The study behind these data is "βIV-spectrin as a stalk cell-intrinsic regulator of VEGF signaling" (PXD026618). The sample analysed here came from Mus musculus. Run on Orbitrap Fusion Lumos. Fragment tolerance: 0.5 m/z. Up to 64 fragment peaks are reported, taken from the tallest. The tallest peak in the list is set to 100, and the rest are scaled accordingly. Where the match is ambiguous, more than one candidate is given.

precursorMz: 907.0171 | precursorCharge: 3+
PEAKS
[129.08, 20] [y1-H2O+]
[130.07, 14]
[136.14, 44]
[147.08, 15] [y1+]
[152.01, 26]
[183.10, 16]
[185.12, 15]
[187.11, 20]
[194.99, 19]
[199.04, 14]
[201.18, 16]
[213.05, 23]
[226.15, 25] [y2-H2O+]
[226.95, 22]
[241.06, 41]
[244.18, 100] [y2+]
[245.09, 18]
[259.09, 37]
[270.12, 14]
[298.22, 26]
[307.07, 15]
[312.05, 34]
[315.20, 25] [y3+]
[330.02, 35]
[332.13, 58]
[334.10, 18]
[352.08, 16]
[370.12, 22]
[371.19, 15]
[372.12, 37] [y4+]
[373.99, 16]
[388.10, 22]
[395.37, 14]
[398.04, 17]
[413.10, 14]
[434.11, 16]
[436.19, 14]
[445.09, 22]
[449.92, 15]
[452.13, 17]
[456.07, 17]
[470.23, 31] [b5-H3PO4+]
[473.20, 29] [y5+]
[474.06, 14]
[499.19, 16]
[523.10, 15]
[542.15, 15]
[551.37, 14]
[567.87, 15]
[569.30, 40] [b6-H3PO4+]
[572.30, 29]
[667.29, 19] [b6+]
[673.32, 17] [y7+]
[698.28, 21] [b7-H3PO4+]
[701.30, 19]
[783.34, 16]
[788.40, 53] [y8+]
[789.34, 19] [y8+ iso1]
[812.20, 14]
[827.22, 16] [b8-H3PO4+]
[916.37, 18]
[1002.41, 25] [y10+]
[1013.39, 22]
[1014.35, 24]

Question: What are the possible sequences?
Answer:
- GDLS[Phospho]DVEEEEEEEM[Oxidation]DVDEATGAPK, 99%